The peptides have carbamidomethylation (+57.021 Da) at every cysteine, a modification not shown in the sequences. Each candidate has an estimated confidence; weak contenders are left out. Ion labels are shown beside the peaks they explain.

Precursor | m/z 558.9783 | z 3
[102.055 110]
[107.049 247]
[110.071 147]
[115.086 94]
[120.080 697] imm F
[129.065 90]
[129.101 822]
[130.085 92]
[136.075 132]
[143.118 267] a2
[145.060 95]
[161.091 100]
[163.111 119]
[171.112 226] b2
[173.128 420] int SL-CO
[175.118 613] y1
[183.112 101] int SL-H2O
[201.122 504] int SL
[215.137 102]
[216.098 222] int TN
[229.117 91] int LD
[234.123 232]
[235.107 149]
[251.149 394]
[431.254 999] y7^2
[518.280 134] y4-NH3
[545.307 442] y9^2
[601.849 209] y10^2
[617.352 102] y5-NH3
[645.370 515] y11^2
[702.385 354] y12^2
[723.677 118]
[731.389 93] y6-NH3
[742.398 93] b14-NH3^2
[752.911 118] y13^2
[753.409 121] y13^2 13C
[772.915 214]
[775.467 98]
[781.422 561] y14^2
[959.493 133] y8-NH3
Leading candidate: LGTNSLLDINVFGRR
Estimated confidence: 99%
Also possible: none in contention
PTMs: none
Calculated mass: 1673.9213 Da
Bonds covered: 8 of 14
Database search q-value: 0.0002
Source protein: Succinate dehydrogenase flavoprotein subunit (dhsA, Q9KZ90)
Position in protein: 395-409
Protein's organism: Streptomyces coelicolor
Observed mass: 1673.913 Da

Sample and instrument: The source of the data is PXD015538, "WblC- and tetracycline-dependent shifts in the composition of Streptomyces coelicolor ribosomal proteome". Sample origin: Streptomyces coelicolor A3(2). YEME cultures treated with 0.25 µg/ml tetracycline for 2 h; 70S ribosomes purified by sucrose gradient, urea denatured, reduced, alkylated, trypsin digested, C18 cleaned; nanoLC C18 100 min gradient, Q Exactive HCD, label-free quantification in MaxQuant. Sample conditions: strain: A3(2); material: 70S ribosome fraction; genotype: wild type; treatment: untreated. Enzymatic digestion was performed using trypsin. Tandem mass spectra were obtained on Q Exactive by means of HCD fragmentation.